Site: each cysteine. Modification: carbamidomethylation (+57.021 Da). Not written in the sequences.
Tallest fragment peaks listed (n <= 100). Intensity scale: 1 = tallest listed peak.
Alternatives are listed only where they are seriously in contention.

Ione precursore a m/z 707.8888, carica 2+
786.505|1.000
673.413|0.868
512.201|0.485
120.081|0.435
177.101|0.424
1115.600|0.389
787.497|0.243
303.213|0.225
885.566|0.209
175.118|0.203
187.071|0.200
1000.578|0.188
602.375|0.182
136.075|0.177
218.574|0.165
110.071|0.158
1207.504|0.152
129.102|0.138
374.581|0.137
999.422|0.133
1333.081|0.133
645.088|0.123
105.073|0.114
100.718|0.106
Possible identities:
1. EGLDDVIAWIKR (confidence 99%)
Modifications: none
Chemical formula: C64H103N17O19
Calculated mass: 1413.7616 Da
Error: +1.0 ppm
Matched intensity: 58%
Bond coverage: 8 of 11
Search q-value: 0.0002
Source protein: Urease accessory protein UreG (ureG, Q09066)
Labelled peaks:
  786.505 y6
  673.413 y5
  512.201 b5-H2O
  787.497 y6 13C
  303.213 y2
  885.566 y7
  175.118 y1
  187.071 b2
  1000.578 y8
  602.375 y4

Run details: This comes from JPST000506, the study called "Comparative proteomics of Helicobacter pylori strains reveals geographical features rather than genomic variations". Sample conditions: organism: Helicobacter pylori. Proteins were subjected to digestion with trypsin.